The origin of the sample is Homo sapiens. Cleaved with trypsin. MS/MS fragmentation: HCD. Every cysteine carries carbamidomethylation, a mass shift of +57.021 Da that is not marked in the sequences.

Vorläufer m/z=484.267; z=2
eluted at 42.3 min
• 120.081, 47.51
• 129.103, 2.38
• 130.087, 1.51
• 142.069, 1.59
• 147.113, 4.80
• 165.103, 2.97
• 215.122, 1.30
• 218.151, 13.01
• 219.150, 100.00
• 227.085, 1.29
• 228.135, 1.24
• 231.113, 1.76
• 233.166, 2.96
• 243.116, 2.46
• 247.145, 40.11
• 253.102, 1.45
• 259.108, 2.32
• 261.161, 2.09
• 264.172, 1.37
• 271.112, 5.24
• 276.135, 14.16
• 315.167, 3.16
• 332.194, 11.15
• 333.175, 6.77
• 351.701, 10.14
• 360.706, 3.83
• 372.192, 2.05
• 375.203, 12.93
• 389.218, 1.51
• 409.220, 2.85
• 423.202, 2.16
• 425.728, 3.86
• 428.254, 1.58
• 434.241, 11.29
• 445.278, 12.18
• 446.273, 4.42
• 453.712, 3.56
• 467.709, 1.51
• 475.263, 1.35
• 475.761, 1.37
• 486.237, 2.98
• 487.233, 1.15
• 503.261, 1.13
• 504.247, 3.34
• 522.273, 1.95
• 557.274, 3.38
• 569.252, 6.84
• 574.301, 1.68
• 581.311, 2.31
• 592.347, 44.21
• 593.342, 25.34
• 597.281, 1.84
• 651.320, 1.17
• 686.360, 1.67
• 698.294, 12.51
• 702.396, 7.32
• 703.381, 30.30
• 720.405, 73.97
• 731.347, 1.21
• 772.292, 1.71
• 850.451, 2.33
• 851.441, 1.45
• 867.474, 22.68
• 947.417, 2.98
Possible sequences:
#1 VFQFLNAK at M+1 (0.90)
PTMs: none; Calculated monoisotopic mass: 965.5335 Da; Share of listed intensity explained: 78%; Source protein: Large ribosomal subunit protein eL24 (RPL24, P83731); Residues: 28-35; Organism: Homo sapiens; Measured neutral mass: 966.519 Da (M+1 peak); Residues the ladder does not order: none
Fragment matches: 219.150 [a2]; 720.405 [y6]; 120.081 [F immonium]; 592.347 [y5]; 247.145 [b2]; 703.381 [y6-NH3]; 867.474 [y7]; 276.135 [int FQ]; 218.151 [y2]; 375.203 [b3]; 445.278 [y4]; 434.241 [y7^2+]; 332.194 [y3]; 147.113 [y1]; 425.728 [y7-NH3^2+]; 360.706 [y6^2+]; 315.167 [y3-NH3]; 233.166 [int FL-CO]; 129.103 [y1-H2O]; 850.451 [y7-NH3]; 423.202 [int FQF]; 261.161 [int FL]; 522.273 [b4]; 428.254 [y4-NH3]; 389.218 [int QFL]; 130.087 [y1-NH3]; 475.761 [prec-NH3^2+ iso1]; 475.263 [prec-NH3^2+]; 228.135 [int LN]; 503.261 [int QFLN]